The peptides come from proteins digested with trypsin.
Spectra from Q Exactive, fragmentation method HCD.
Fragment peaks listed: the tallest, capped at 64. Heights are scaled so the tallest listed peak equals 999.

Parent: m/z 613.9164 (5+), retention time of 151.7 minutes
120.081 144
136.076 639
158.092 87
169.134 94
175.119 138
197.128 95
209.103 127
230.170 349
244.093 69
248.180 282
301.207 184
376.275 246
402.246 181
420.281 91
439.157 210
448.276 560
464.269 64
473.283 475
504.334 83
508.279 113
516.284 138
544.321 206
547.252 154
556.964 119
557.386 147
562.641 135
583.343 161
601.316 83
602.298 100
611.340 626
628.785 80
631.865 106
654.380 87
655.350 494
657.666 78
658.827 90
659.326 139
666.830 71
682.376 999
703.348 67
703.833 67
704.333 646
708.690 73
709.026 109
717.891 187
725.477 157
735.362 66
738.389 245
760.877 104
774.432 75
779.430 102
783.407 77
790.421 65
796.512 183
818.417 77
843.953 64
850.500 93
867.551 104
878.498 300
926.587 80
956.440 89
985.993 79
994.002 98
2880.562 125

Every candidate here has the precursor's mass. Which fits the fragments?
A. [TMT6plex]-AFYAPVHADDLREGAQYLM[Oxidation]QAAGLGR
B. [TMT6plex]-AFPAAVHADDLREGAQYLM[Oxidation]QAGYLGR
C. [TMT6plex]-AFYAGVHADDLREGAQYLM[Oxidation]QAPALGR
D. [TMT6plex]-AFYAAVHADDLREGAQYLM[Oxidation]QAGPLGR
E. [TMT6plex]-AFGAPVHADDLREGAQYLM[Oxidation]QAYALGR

Candidate A, [TMT6plex]-AFYAPVHADDLREGAQYLM[Oxidation]QAAGLGR. A count of matched b and y ions gives 15 for A, 4 for B, 6 for C, 6 for D and 6 for E.

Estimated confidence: 0.99
Ion assignments: y1 175.12; y4 402.25; y5 473.28; y6 544.32; b1 301.21; b2 448.28; b3 611.34; b4 682.38; b5 779.43; b6 878.50; b7^2+ 508.28; b9^2+ 601.32; b10^2+ 658.83; b16^2+ 985.99; b16^3+ 657.67; y1-NH3 158.09; y7-NH3 655.35; a2 420.28; a3 583.34; a4 654.38; a6 850.50; PV-CO internal 169.13; PV internal 197.13; HA internal 209.10; HADD internal 439.16; F immonium 120.08; Y immonium 136.08; cleaved tag 230.17; b10^2+ isotope 659.33